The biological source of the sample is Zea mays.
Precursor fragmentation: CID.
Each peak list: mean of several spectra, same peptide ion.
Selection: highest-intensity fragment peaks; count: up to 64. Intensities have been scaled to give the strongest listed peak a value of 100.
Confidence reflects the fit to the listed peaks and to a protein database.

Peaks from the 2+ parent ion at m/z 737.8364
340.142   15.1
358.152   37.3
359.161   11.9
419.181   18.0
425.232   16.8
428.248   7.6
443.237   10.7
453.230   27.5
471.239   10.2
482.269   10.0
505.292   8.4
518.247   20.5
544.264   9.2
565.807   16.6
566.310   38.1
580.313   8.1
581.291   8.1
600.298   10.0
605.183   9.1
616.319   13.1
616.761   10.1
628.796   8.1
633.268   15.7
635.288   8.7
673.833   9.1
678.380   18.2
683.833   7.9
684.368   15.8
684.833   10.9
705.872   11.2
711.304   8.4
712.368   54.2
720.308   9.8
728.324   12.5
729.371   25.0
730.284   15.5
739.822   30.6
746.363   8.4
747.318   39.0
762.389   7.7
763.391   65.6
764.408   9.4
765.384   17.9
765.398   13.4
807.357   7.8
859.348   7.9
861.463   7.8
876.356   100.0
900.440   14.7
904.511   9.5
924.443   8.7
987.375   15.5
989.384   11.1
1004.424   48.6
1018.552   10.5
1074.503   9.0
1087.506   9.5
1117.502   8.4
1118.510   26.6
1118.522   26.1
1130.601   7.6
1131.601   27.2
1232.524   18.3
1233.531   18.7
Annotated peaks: {"y3 +EDR": 419.181, "y4 +V": 518.247, "y5 +D": 633.268, "y6 +N": 747.318, "y7 +E": 876.356, "y8 +Q": 1004.424, "y9 +L": 1117.502, "y10 +D": 1232.524, "y10++": 616.761, "b3 +ELD": 358.152, "b4 +L": 471.239, "b6 +QE": 728.324, "y6-NH3": 730.284, "y7-NH3": 859.348, "y8-NH3": 987.375, "b3-H2O": 340.142, "b4-H2O": 453.230, "b5-H2O": 581.291, "b6-NH3": 711.304, "a4": 443.237, "b3 M+1": 359.161, "y10 M+1": 1233.531}
Sequences that fit: {"ELDLQENDVEDR": "almost certain, 99%"}
Formula: C59H95N17O27 | Calculated mass: 1473.6583 Da | Share of listed intensity explained: 42% | Bonds covered: 8 of 11 | Order not fixed by the main ion series: E1-L2, E10-R12